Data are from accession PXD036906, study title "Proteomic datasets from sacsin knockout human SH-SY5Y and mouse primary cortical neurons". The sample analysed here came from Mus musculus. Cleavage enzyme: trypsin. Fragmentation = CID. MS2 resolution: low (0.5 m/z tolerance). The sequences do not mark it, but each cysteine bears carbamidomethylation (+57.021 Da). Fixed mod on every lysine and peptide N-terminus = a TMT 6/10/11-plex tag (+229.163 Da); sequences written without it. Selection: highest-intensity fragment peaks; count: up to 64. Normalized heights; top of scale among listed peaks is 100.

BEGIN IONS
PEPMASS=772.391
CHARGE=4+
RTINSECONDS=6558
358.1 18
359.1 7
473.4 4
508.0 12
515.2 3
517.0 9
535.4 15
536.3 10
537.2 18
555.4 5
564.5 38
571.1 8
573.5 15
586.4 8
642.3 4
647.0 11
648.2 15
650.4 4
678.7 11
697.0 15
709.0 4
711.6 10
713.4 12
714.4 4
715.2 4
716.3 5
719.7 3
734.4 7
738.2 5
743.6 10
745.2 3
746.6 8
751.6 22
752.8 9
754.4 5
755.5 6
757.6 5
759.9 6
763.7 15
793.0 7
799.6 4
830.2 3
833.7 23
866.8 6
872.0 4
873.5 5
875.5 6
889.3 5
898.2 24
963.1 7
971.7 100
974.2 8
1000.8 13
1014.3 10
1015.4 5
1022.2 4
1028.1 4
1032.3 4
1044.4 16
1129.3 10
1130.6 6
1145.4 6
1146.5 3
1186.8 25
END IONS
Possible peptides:
1. LPDFQDSIFEYFNTAPLAHDLTFR, probability 99%
Elemental formula: C142[13C]4H209N32[15N]O41; Cleavages seen: 9 of 23; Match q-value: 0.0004; Protein: Serine/threonine-protein kinase MRCK beta (Cdc42bpb, Q7TT50); Location: 944-967; Precursor neutral mass: 3085.535 Da
Peak identities: 535.4 [y9 2+] | 571.1 [y10 2+] | 678.7 [y12 2+] | 833.7 [y14 2+] | 898.2 [y15 2+] | 971.7 [y16 2+] | 648.2 [y16 3+] | 1028.1 [y17 2+] | 1129.3 [y19 2+] | 555.4 [b3] | 517.0 [b7 2+] | 573.5 [b8 2+] | 647.0 [b9 2+] | 711.6 [b10 2+] | 974.2 [b14 2+] | 564.5 [b8-H2O 2+] | 1000.8 [b15-H2O 2+]